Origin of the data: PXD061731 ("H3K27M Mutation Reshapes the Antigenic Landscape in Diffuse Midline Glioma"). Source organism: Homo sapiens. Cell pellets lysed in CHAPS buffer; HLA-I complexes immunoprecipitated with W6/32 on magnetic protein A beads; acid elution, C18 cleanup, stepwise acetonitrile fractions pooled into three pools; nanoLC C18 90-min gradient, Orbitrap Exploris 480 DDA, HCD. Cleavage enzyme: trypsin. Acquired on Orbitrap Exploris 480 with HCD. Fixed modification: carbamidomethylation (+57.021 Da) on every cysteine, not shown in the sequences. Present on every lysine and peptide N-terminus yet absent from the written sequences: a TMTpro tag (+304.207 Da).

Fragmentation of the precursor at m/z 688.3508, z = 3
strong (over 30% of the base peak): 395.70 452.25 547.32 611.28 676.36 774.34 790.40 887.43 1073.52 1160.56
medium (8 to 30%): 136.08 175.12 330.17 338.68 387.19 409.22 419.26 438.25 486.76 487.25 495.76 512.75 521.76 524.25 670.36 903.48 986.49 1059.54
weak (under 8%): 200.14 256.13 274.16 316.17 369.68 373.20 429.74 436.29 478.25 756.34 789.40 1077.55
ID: NQENISSVLYSDSFR - very strong, 99%
Modifications: only the fixed ones
Elemental formula: C83[13C]7H140N22[15N]2O31
Calculated mass: 2062.0292 Da
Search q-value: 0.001
Protein: Nebulin (NEB, P20929)
Protein positions: 8249-8263
Species: Homo sapiens
Fragment annotation:
mz,ion
790.40,b4
774.34,y6
887.43,y7
1160.56,y10
676.36,b3
547.32,b2
611.28,y5
1073.52,y9
409.22,y3
1059.54,b7-H2O
986.49,y8
419.26,b1
903.48,b5
524.25,y4
136.08,imm(Y)
175.12,y1
1077.55,b7